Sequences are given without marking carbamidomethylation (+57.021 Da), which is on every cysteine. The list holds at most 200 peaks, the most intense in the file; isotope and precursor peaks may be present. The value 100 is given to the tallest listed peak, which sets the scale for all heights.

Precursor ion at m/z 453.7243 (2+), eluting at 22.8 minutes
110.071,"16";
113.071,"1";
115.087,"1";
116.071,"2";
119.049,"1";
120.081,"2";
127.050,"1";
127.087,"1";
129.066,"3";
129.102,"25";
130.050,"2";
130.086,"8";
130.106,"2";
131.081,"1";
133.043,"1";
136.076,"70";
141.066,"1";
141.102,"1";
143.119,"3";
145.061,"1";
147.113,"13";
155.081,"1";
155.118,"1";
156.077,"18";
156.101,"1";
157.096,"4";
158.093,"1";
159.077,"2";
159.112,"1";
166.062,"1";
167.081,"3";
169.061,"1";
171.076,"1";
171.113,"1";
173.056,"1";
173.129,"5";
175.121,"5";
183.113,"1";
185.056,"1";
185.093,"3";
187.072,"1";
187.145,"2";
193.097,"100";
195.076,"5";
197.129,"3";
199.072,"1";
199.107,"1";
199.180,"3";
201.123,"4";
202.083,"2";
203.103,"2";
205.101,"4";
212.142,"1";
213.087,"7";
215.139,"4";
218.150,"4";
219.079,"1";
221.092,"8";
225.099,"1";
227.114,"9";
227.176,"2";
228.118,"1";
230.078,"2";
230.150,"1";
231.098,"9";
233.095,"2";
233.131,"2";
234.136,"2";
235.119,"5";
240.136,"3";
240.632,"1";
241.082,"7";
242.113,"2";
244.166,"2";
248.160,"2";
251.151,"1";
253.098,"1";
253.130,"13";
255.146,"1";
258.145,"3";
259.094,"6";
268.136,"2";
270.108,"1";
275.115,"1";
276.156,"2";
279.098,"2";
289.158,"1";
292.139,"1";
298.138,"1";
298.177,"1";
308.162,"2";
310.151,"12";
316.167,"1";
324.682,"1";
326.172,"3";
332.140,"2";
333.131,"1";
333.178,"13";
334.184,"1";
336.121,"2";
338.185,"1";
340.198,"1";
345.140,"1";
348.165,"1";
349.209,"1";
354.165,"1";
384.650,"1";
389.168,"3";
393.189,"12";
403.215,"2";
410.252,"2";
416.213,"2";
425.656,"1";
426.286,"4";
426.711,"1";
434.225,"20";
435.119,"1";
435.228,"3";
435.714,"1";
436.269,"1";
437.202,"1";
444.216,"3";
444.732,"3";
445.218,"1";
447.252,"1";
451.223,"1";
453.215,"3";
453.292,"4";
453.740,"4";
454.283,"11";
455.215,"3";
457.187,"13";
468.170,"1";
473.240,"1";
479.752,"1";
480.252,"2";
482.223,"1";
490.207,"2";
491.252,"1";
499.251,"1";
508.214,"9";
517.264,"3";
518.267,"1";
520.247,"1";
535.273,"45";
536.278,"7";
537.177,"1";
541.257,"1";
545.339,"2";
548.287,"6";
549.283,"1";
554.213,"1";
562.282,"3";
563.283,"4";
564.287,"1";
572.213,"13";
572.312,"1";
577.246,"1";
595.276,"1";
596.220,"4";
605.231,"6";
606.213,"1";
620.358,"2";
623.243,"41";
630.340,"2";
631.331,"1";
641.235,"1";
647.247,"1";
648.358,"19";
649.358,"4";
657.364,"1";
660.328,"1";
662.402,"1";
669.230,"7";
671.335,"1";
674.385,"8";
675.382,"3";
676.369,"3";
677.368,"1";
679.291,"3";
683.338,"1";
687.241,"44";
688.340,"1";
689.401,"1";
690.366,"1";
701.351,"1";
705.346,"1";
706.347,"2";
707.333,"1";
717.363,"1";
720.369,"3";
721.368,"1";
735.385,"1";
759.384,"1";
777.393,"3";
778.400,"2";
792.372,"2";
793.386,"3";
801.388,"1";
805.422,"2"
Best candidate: EEITTGEK (very high)
PTMs: none
Elemental formula: C37H63N9O17
Error: -0.2 ppm
Explained intensity: 23%
Bond coverage: 7 of 7
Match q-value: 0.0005
Source protein: Apolipoprotein Bb, tandem duplicate 1 isoform X1 (apobb.1, A0A8M2B7H0)
Protein's organism: Danio rerio
Precursor neutral mass: 905.434 Da
Specificity: one end was not made by the enzyme
Order taken from the database: none
Peak labels: y5 at 535.273, y1-H2O at 129.102, y4 at 434.225, y6 at 648.358, y1 at 147.113, y3 at 333.178, a2 at 231.098, y1-NH3 at 130.086, b2-H2O at 241.082, y5 M+1 at 536.278, b2 at 259.094, y6 M+1 at 649.358, y2-H2O at 258.145, y7 at 777.393, y5-H2O at 517.264, y4 M+1 at 435.228, internal TTGE at 389.168, y2 at 276.156, y4-H2O at 416.213, y6-H2O at 630.340, y7 M+1 at 778.400, y1-H2O M+1 at 130.106, y7-H2O at 759.384, b3-H2O at 354.165, y3 M+1 at 334.184, y6-NH3 at 631.331, y6++ at 324.682, y5-H2O M+1 at 518.267, y6-NH3++ at 316.167

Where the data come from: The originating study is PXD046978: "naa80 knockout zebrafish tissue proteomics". Sample: Danio rerio. Recorded for this sample: material: gut; genotype: wild type. The protease here was trypsin. Tandem mass spectra were obtained on Orbitrap Exploris 480 by means of HCD fragmentation.